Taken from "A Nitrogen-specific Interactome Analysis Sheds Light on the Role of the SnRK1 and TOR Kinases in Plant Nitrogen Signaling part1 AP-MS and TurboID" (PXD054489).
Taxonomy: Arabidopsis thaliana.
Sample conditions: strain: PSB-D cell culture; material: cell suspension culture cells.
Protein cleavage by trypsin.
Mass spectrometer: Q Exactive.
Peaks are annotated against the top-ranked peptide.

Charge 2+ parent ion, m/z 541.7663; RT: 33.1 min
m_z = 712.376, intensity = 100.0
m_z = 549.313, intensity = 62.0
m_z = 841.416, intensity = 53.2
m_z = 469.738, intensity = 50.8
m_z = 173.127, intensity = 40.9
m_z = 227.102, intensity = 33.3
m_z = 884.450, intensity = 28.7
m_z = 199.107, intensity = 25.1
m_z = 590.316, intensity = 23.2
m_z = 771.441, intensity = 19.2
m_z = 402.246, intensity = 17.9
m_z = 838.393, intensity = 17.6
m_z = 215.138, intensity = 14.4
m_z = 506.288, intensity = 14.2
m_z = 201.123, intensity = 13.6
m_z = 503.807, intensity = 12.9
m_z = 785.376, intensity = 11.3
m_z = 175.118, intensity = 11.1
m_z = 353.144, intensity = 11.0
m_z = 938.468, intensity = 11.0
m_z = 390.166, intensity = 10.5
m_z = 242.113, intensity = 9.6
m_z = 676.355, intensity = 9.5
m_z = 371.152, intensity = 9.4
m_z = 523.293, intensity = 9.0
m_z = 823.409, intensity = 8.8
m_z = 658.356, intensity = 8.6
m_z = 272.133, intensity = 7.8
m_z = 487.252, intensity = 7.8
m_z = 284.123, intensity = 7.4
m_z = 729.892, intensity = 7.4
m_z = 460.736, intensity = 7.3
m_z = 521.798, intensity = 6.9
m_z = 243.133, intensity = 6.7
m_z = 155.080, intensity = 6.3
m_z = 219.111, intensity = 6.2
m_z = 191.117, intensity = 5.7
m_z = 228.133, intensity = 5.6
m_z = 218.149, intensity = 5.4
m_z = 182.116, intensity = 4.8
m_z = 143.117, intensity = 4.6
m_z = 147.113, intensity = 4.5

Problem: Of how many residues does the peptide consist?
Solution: It has 9 residues.

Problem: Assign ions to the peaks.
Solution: 175.118 (y1 +R), 402.246 (y3 +LN), 549.313 (y4 +F), 712.376 (y5 +Y), 841.416 (y6 +E), 938.468 (y7 +P), 469.738 (y7^2), 242.113 (b3 +SGP), 371.152 (b4 +E), 272.133 (y2-17), 823.409 (y6-18), 460.736 (y7-18^2), 353.144 (b4-18), 155.080 (internal GP), 199.107 (internal PE-28), 227.102 (internal PE), 228.133 (internal LN), 284.123 (internal GPE), 390.166 (internal PEY)

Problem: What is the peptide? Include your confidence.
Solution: SGPEYFLNR 0.99

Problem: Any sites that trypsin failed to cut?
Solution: The peptide contains none.